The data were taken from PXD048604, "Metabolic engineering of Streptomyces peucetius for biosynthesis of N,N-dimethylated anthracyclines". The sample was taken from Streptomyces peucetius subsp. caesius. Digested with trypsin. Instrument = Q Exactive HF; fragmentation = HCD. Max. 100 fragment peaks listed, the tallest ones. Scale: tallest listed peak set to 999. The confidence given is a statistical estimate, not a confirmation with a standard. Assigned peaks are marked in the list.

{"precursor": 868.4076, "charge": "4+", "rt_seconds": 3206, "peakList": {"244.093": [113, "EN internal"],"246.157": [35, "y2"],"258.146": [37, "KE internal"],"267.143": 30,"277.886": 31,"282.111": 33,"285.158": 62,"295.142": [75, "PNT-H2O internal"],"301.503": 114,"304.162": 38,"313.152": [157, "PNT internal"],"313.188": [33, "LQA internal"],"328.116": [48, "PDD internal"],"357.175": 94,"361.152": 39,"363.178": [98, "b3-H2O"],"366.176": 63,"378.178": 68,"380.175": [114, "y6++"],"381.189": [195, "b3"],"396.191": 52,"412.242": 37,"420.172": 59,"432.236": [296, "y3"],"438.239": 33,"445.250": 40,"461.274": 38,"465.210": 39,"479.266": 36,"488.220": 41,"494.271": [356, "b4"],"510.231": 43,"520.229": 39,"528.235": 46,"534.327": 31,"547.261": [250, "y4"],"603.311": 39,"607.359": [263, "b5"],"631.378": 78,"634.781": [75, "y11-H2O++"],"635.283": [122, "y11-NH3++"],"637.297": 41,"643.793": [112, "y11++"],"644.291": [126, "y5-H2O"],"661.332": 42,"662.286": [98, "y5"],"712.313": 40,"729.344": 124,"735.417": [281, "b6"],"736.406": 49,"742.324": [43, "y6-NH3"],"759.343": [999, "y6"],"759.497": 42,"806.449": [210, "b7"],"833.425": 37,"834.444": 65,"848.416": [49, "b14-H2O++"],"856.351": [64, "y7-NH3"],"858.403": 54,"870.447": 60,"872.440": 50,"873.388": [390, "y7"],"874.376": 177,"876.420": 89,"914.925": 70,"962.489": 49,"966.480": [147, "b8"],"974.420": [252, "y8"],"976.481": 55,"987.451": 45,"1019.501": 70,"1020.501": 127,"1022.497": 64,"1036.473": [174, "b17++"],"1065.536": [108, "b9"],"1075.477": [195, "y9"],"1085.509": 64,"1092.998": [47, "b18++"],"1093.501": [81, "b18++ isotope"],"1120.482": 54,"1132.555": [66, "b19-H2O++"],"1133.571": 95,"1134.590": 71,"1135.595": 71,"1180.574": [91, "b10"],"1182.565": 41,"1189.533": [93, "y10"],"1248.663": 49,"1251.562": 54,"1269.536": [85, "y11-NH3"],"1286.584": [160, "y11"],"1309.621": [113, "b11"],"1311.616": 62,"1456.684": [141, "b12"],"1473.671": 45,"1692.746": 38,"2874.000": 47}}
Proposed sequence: [Carbamidomethyl]-VSHLLQAC[Carbamidomethyl]VDEFKENEDLPNTTNPDDWAR, probability 65%; or VSH[Carbamidomethyl]LLQAC[Carbamidomethyl]VDEFKENEDLPNTTNPDDWAR, probability 10%; or anything else, probability 25%
These differ only in where the modification sits.